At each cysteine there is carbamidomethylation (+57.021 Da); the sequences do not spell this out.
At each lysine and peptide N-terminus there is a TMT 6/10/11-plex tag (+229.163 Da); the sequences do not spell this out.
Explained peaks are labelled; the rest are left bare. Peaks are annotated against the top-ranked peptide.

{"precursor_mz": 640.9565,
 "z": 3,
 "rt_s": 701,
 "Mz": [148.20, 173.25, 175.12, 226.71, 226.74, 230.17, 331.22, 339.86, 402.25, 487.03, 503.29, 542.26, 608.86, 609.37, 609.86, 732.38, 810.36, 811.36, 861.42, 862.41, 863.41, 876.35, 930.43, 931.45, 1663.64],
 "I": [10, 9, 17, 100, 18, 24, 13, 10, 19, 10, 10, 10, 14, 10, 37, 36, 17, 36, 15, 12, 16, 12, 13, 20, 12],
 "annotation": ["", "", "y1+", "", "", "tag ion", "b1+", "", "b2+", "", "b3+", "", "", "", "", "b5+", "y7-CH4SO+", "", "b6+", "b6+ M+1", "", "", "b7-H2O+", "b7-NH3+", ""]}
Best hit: TATNDESVCTM[Oxidation]FGSR
Conf.: 90%
Modified residues: oxidation on M11
Formula: C74[13C]4H126N21[15N]O30S2
Theoretical neutral mass: 1919.8556 Da
Precursor error: -4.1 ppm
Matched intensity: 39%
Bond coverage: 6 of 14
Neutral mass: 1919.848 Da

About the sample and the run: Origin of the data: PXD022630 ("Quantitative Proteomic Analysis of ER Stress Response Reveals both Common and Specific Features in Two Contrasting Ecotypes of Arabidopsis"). The origin of the sample is Arabidopsis thaliana. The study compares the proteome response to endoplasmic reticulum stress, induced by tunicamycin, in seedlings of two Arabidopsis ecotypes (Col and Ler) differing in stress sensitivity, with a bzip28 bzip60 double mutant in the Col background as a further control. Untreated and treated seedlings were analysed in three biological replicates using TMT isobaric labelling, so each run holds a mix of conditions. Sample conditions: material: whole seedlings. Protease: trypsin. Peptides were fragmented with HCD and the spectra were recorded on Q Exactive.